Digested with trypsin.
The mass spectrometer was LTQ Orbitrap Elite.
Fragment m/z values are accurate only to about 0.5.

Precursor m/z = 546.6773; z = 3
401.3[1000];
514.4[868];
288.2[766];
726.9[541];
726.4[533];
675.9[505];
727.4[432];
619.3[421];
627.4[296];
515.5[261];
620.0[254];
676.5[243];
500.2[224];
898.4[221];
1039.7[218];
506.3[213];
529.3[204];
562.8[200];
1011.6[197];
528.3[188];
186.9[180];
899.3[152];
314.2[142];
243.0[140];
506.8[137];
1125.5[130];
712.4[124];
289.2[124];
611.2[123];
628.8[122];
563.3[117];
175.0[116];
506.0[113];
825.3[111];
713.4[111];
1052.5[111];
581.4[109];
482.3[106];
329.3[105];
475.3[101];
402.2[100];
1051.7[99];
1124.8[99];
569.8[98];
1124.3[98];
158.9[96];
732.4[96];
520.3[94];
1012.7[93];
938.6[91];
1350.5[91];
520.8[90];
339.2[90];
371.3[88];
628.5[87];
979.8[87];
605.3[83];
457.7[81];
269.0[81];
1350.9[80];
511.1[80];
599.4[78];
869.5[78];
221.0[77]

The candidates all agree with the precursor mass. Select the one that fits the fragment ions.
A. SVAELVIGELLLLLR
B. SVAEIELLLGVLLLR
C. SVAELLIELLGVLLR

A = SVAELVIGELLLLLR. The b and y ion matches total 20 for A, 10 for B and 8 for C.

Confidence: 99%
Fragment ions:
y1	175.0
b2	186.9
y2	288.2
y3	401.3
y3 isotope	402.2
b5-H2O	482.3
b5	500.2
b10++	506.3
y9-H2O++	511.1
y4	514.4
y4 isotope	515.5
y9++	520.3
b11++	562.8
y10++	569.8
b6	599.4
b12++	619.3
y5	627.4
y5 isotope	628.5
b13++	675.9
b7	712.4
y13++	726.9
b14++	732.4
y7	869.5
b9	898.4
b9 isotope	899.3
b10	1011.6
b10 isotope	1012.7
y9	1039.7
b11	1124.8
b13	1350.9